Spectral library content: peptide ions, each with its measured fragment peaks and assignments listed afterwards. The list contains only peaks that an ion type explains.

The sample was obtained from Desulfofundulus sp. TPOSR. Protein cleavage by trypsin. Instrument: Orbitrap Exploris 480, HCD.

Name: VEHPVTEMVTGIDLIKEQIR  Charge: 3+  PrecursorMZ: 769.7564
102.056	15	Imm-E
110.072	63	Imm-H
143.120	15	int GI-CO
171.114	15	int GI
201.126	14	a2
366.180	85	b3
450.291	14	y7^2
545.303	20	y4
558.260	12	int PVTEM
643.378	13	y11^2
648.033	12	y17^3
648.363	17	y17^3 iso1
673.404	41	y5
693.718	44	y18^3
786.484	26	y6
873.473	17	y15^2
899.574	16	y7
923.003	12	y16^2
971.540	100	y17^2
1014.590	41	y8
1022.508	13	b9
1180.564	13	b11
1184.715	20	y10
1285.765	36	y11
Estimated confidence: firm